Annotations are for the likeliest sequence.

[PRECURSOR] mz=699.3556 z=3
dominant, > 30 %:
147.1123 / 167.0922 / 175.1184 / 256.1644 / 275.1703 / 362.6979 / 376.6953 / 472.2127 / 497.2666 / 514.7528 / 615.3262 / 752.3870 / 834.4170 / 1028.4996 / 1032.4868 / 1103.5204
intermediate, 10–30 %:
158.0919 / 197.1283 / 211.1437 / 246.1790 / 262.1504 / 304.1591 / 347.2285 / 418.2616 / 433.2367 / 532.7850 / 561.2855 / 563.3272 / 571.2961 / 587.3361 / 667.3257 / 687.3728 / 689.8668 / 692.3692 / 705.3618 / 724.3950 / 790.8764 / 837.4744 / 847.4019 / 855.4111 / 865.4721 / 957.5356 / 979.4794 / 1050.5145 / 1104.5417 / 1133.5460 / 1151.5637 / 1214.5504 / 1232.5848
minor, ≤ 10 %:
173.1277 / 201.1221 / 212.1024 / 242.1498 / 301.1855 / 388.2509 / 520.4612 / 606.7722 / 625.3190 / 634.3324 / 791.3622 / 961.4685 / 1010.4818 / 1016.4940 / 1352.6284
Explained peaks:
147.1123,y1+ +K
275.1703,y3+ +GA
388.2509,y4+ +I
687.3728,y7+ +GNQ
847.4019,y8+ +C(+57.02)
1032.4868,y10+ +GQ
1103.5204,y11+ +A
615.3262,b5+
752.3870,b6+ +H
376.6953,b6++
865.4721,b7+ +I
433.2367,b7++
497.2666,b8++ +Q
532.7850,b9++ +A
625.3190,b11++ +GQ
790.8764,b14++ +C(+57.02)GN
201.1221,y2-NH3+
1214.5504,y12-NH3+
837.4744,a7+
242.1498,int. IQ
Best match: MREVVHIQAGQC(+57.02)GNQIGAK
P(correct): 99%
Molecular formula: C86H146N30O27S2
Monoisotopic mass: 2095.0415 Da
Bond coverage: 11 of 18
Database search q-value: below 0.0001
Protein's organism: Phaeodactylum tricornutum
Measured neutral mass: 2095.045 Da

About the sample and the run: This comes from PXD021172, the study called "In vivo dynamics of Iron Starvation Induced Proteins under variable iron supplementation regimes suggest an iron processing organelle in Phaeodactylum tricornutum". Species sampled: Phaeodactylum tricornutum. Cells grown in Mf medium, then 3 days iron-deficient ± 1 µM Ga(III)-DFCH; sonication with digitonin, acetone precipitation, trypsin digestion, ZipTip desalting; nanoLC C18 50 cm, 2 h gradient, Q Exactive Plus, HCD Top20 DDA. Conditions of this sample: material: cells. The protease used was trypsin. Measurements were performed with Q Exactive Plus as the instrument.